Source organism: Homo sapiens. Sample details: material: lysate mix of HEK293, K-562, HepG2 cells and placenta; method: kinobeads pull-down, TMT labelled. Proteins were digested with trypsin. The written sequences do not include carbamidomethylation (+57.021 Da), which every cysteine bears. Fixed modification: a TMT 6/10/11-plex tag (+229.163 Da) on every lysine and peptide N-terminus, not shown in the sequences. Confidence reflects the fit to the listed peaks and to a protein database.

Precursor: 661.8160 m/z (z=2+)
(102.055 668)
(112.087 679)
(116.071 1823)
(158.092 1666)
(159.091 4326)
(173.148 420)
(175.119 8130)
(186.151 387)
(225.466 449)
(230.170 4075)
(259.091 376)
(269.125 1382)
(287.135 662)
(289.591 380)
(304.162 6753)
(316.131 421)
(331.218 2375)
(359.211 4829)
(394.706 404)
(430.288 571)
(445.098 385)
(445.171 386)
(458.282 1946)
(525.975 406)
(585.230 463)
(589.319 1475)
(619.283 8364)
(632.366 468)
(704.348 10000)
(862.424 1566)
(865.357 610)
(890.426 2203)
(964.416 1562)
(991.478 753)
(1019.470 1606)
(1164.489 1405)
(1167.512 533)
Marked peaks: y1 +R 175.12, y2 +E 304.16, y4 +WE 619.28, y6 +MD 865.36, y7 +V 964.42, b1 +E 359.21, b2 +V 458.28, b3 +M 589.32, b4 +D 704.35, b5 +W 890.43, b6 +E 1019.47, y1-NH3 158.09, y2-NH3 287.14, a1 331.22, a2 430.29, a6 991.48, internal EE 259.09, internal WE 316.13, internal WEE 445.17, imm. E 102.06, imm. R-NH3 112.09, imm. W 159.09, whole tag 230.17
Proposed peptide: EVMDWEER
How sure: 99%
Precursor error: -0.1 ppm; Explained intensity: 86%; Backbone bonds with an ion: 7 of 7; Protein's organism: Homo sapiens; Order not shown by the fragments: none